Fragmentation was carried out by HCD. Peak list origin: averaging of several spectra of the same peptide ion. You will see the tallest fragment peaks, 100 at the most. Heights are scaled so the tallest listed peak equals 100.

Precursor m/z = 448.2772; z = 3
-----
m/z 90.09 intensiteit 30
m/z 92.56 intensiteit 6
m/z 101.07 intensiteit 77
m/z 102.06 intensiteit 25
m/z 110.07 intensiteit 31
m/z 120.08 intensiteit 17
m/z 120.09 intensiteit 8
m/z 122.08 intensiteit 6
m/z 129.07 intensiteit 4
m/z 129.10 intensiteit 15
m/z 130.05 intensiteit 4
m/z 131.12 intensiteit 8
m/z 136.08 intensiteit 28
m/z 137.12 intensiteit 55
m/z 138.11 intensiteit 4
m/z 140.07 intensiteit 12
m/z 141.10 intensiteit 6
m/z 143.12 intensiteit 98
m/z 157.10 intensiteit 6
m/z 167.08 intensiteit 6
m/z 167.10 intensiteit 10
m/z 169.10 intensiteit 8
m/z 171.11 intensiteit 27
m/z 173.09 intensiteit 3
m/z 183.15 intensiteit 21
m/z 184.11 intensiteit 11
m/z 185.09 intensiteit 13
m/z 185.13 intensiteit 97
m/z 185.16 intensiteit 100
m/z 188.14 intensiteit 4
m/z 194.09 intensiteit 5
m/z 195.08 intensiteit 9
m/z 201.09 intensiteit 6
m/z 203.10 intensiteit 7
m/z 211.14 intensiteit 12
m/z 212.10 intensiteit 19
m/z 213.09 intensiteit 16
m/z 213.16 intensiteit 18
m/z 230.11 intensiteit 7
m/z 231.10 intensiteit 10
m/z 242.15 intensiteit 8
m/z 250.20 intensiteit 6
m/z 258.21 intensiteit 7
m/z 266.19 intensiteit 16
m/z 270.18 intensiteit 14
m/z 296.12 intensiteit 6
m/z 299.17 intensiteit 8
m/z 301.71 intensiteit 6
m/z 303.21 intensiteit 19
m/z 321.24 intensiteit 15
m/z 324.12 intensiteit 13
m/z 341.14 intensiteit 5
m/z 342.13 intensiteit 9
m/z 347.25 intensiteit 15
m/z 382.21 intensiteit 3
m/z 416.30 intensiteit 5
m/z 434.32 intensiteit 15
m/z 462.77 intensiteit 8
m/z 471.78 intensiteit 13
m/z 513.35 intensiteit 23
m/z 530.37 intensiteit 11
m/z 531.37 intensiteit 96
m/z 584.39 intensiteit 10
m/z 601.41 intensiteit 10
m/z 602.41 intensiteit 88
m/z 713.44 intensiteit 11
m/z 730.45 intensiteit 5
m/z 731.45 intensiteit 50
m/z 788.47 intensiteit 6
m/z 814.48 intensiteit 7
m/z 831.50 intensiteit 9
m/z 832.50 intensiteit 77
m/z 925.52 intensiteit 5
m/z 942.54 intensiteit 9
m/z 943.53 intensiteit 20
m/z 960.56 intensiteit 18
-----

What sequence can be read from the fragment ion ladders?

The 3+ precursor at m/z 448.2772 corresponds to a neutral mass of 1341.810 Da.

y ladder, starting at 19.018 for water plus a proton, read from the C-terminus:
y1 185.13: +166.11 = R(+10.01)
y2 321.24: +136.11 = K(+8.01)
y3 434.32: +113.08 = L/I
y4 531.37: +97.05 = P
y5 602.41: +71.04 = A
y6 731.45: +129.04 = E
y7 832.50: +101.05 = T
y8 960.56: +128.06 = Q
From the last y ion up to MH+: 382.26 = a gap, not read here

b series from the N-terminal end, starting value H+ (1.007):
b2 213.16: +212.15 = possibly L/I + V
b3 270.18: +57.02 = G

Across the two ladders, b 270.18 to the complement of y 960.56: 113.08 = L/I

Together the steps give [gap 212.15]GLQTEAPLK(+8.01)R(+10.01), with each open stretch written as its mass. Each L may be isoleucine.

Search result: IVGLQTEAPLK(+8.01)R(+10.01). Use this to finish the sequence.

Gap 212.15 -> IV (212.152)
Peptide mass: 1341.810 Da (calculated).

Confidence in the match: confident, 99%
Peak annotations: 101.07: immonium Q; 102.06: immonium E; 129.10: internal-VG-CO; 141.10: internal-AP-CO; 143.12: internal-GL-CO; 157.10: internal-VG; 169.10: internal-AP; 171.11: internal-GL; 173.09: internal-EA-CO; 183.15: internal-PL-CO; 185.13: y1; 185.16: a2; 201.09: internal-EA; 203.10: internal-TE-CO; 211.14: internal-PL; 212.10: internal-QT-H2O; 213.09: internal-TE-H2O; 213.16: b2; 230.11: internal-QT; 231.10: internal-TE; 242.15: internal-LQ; 250.20: internal-LK(+8.01); 266.19: y4++; 270.18: b3; 299.17: internal-GLQ; 301.71: y5++; 321.24: y2; 347.25: internal-PLK(+8.01); 434.32: y3; 471.78: y8-H2O++; 531.37: y4; 602.41: y5; 713.44: y6-H2O; 731.45: y6; 814.48: y7-H2O; 832.50: y7; 942.54: y8-H2O; 943.53: y8-NH3; 960.56: y8